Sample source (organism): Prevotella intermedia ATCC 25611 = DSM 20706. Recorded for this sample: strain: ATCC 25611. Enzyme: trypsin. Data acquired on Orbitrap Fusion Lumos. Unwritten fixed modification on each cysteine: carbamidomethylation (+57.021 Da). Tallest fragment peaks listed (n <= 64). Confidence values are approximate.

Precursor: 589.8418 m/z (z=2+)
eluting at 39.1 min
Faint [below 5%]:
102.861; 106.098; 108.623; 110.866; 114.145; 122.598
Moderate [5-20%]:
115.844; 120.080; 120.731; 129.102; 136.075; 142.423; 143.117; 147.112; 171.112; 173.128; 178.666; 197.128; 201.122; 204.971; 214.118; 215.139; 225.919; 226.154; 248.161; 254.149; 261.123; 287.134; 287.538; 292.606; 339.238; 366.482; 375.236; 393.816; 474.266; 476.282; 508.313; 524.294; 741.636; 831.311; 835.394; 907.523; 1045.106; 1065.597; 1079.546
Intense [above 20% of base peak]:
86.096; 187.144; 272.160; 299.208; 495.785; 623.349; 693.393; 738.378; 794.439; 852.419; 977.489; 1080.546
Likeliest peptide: LGTITGQFLTK, secure, 99%
Modifications: none | Molecular formula: C54H91N13O16 | Mass error: -1.4 ppm | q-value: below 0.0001
Assigned peaks: Imm-L/I at 86.096, Imm-F at 120.080, y1-H2O at 129.102, a2 at 143.117, y1 at 147.112, b2 at 171.112, internal TI-CO at 187.144, internal TI-H2O at 197.128, internal TI at 215.139, y2 at 248.161, b3-H2O at 254.149, b3 at 272.160, internal TGQ at 287.134, y9-H2O++ at 495.785, y4 at 508.313, y10-H2O++ at 524.294, y6 at 693.393, y7 at 794.439, y8 at 907.523, y10 at 1065.597
Likely interfering peptide: VGGINDFTSIR (2+), giving b3 at 214.118, y3 at 375.236, y4 at 476.282, y5 at 623.349, y6 at 738.378, y7 at 852.419, y10 at 1079.546